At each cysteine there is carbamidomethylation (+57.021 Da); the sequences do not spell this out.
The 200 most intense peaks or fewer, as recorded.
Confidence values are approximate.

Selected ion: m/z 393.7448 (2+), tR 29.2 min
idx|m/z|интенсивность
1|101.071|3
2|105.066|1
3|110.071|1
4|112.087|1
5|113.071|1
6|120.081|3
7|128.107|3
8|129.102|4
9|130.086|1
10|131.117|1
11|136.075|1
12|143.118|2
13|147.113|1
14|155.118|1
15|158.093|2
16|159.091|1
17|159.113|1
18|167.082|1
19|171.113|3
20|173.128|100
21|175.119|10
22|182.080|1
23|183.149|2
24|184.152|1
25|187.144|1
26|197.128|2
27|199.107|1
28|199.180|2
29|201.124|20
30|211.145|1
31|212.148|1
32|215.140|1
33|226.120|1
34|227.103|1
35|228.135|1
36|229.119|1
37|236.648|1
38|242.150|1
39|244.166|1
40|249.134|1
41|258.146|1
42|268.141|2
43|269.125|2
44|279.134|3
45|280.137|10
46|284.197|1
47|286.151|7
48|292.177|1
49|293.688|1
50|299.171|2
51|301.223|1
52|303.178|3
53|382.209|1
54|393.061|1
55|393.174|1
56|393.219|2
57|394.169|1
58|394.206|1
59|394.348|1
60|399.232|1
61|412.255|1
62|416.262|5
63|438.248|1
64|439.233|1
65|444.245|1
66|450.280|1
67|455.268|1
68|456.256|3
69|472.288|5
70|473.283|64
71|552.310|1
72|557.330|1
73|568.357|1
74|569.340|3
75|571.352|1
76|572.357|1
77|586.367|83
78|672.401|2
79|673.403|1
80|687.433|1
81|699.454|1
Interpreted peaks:
101.07: imm. Q
112.09: imm. R-NH3
143.12: int. IG-CO
158.09: y1-NH3
171.11: int. IG
173.13: a2
175.12: y1
201.12: b2
242.15: int. LQ
284.20: int. IIG
286.15: y2-NH3
293.69: y5++
299.17: int. GLQ
303.18: y2
399.23: y3-NH3
412.26: int. IGLQ
416.26: y3
456.26: y4-NH3
473.28: y4
569.34: y5-NH3
586.37: y5
699.45: y6
What it could be: {"SIIGLQR": 0.99}
Mods: none
Elemental formula: C34H63N11O10
Mass error: -1.1 ppm
Intensity explained: 80%
Backbone bonds with an ion: 6 of 6
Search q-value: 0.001
Protein match: Transcription intermediary factor 1-beta (TRIM28, Q13263)
Protein positions: 784-790
Species: Homo sapiens
Observed mass: 785.475 Da
Stretches of unproven order: none

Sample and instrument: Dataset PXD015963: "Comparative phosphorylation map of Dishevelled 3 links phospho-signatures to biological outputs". Organism of origin: Homo sapiens. Recorded for this sample: strain: HEK293T; material: cells, anti-FLAG immunoprecipitate (DVL3 gel band); genotype: FLAG-DVL3 overexpression; treatment: control (empty vector pcDNA3); extract: unenriched digest. The protease used was trypsin. The instrument was LTQ Orbitrap Elite, and the fragmentation method was HCD.